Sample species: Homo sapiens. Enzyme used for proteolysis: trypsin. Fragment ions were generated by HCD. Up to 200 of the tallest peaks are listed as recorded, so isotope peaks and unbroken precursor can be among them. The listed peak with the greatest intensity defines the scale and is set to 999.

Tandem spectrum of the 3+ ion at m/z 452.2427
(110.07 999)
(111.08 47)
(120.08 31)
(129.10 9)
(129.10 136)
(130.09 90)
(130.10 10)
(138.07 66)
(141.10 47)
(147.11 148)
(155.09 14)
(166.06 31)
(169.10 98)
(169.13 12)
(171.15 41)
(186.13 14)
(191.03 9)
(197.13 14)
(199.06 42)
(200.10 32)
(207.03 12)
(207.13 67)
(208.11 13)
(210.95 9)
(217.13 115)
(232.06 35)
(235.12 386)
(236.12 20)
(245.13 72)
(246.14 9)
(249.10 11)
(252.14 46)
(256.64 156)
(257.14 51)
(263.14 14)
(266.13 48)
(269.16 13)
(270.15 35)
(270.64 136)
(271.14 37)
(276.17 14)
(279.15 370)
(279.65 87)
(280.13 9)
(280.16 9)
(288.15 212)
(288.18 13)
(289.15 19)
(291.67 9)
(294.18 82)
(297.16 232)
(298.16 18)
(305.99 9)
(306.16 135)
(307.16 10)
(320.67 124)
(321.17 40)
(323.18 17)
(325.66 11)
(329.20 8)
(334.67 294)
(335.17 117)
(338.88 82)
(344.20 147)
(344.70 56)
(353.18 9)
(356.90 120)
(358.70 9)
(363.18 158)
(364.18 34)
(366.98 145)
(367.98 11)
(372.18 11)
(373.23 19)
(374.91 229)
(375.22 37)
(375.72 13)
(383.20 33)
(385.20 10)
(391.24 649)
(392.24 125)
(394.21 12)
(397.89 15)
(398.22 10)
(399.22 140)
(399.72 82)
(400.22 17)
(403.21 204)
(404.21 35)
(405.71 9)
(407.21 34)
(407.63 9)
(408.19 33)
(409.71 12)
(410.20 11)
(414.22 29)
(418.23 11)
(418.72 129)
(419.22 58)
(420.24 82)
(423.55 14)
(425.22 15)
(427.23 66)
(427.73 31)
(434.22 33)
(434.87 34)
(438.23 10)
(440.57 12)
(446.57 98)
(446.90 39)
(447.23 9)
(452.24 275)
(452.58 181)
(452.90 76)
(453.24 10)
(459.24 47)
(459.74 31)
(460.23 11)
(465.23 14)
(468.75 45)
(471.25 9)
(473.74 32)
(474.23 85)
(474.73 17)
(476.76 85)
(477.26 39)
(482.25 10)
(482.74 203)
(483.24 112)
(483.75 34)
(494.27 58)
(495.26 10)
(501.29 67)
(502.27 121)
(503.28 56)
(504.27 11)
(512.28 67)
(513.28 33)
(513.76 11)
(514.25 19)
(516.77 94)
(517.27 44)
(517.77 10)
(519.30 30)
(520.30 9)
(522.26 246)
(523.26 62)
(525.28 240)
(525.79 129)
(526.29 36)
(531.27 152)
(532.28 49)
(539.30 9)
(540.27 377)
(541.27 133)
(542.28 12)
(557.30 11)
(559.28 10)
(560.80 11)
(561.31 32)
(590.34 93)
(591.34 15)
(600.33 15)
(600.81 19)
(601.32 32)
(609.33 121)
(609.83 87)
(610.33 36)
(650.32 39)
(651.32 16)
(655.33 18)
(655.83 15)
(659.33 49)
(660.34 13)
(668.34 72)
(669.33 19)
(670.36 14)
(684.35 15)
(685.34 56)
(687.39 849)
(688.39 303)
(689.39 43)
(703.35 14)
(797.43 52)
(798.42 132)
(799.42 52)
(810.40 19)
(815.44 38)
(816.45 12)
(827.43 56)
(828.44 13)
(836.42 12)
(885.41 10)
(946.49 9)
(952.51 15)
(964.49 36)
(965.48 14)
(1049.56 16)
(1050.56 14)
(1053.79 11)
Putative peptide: HPAPHQPAQPFK
ID confidence: confident
Mods: none | Calculated monoisotopic mass: 1353.6942 Da | Protein's organism: Homo sapiens | Observed mass: 1353.706 Da
Peak identities: 110.07 imm H, 111.08 imm H 13C, 120.08 imm F, 129.10 y1-H2O, 130.09 y1-NH3, 141.10 int(PA-CO), 147.11 y1, 169.10 int(PA), 200.10 int(AQ), 207.13 a2, 217.13 int(PF-CO), 235.12 b2, 236.12 b2 13C, 245.13 int(PF), 246.14 int(PF) 13C, 266.13 int(HQ), 270.64 b5^2, 271.14 b5^2 13C, 276.17 y2-H2O, 288.15 b3-H2O, 289.15 b3-H2O 13C, 294.18 y2, 297.16 int(QPA), 298.16 int(QPA) 13C, 306.16 b3, 307.16 b3 13C, 325.66 b6-H2O^2, 334.67 b6^2, 335.17 b6^2 13C, 344.20 y6^2, 344.70 y6^2 13C, 363.18 int(PHQ), 364.18 int(PHQ) 13C, 373.23 y3-H2O, 375.22 a4, 383.20 b7^2, 385.20 b4-H2O, 391.24 y3, 392.24 y3 13C, 394.21 int(PAQP), 403.21 b4, 404.21 b4 13C, 409.71 b8-H2O^2, 410.20 b8-NH3^2, 418.72 b8^2, 419.22 b8^2 13C, 425.22 int(QPAQ), 434.22 int(APHQ), 446.57 precursor-NH3^3, 446.90 precursor-NH3^3 13C, 447.23 precursor-NH3^3 13C2, 452.24 precursor^3, 452.58 precursor^3 13C, 460.23 int(PHQP), 473.74 b9-H2O^2, 474.23 b9-NH3^2, 474.73 b9-NH3^2 13C, 476.76 y8^2, 477.26 y8^2 13C, 482.74 b9^2, 483.24 b9^2 13C, 483.75 b9^2 13C2, 501.29 y4-H2O, 502.27 y4-NH3, 503.28 y4-NH3 13C, 512.28 a5, 513.28 a5 13C, 516.77 y9-NH3^2, 517.27 y9-NH3^2 13C, 517.77 y9-NH3^2 13C2, 519.30 y4, 520.30 y4 13C, 522.26 b5-H2O, 523.26 b5-H2O 13C, 525.28 y9^2, 525.79 y9^2 13C, 526.29 y9^2 13C2, 531.27 b10^2, 540.27 b5, 541.27 b5 13C, 542.28 b5 13C2, 560.80 y10^2, 590.34 y5, 591.34 y5 13C, 600.81 y11-NH3^2, 609.33 y11^2, 609.83 y11^2 13C, 610.33 y11^2 13C2, 650.32 b6-H2O, 651.32 b6-H2O 13C, 659.33 int(PHQPAQ), 660.34 int(PHQPAQ) 13C, 668.34 b6, 669.33 b6 13C, 670.36 y6-NH3, 687.39 y6, 688.39 y6 13C, 689.39 y6 13C2, 798.42 y7-NH3, 799.42 y7-NH3 13C, 815.44 y7, 816.45 y7 13C, 836.42 b8, 952.51 y8, 964.49 b9, 1049.56 y9, 1050.56 y9 13C